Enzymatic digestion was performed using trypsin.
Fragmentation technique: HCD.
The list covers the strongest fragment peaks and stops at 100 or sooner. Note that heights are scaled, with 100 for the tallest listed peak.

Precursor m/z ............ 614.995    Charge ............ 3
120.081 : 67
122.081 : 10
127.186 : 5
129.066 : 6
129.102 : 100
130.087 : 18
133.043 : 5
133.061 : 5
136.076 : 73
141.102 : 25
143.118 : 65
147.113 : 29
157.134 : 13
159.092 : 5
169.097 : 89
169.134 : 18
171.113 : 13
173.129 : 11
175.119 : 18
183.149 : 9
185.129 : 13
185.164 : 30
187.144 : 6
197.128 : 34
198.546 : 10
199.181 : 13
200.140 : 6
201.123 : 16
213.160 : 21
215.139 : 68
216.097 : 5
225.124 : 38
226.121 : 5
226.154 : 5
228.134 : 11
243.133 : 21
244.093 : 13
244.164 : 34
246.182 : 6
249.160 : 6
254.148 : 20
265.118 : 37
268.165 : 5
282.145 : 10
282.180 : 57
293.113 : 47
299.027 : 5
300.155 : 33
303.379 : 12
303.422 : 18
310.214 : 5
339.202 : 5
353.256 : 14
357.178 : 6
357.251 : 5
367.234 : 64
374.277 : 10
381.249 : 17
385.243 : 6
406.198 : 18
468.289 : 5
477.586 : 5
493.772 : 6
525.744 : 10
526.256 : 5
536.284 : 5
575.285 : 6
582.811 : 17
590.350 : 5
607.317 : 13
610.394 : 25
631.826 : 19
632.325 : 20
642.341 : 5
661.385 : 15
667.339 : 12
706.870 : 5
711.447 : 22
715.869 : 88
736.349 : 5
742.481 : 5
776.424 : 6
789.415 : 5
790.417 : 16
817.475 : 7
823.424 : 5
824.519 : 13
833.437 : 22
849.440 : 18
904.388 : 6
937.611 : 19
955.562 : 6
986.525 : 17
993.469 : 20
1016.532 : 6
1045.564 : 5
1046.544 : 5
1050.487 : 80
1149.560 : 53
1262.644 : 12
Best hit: ELGIPAIVGC(+57.02)GDATDKVK, 0.99
Modifications: carbamidomethylation on C10
Molecular formula: C79H135N21O27S
Share of listed intensity explained: 42%
Bonds covered: 15 of 17
Order not fixed by the main ion series: E1-L2, T14-D15
Labelled peaks:
147.11 → y1
246.18 → y2
374.28 → y3
590.35 → y5
661.39 → y6
776.42 → y7
833.44 → y8
993.47 → y9
1050.49 → y10
525.74 → y10(2+)
1149.56 → y11
575.29 → y11(2+)
1262.64 → y12
631.83 → y12(2+)
667.34 → y13(2+)
715.87 → y14(2+)
243.13 → b2
300.16 → b3
129.10 → y1-18
130.09 → y1-17
357.25 → y3-17
706.87 → y14-18(2+)
225.12 → b2-18
282.15 → b3-18
215.14 → a2
244.09 → int(GDA)
268.17 → int(GIP)
282.18 → int(IPA)
339.20 → int(GIPA)
381.25 → int(LGIP)
133.04 → imm(C(cam))
632.33 → y12(2+) M+1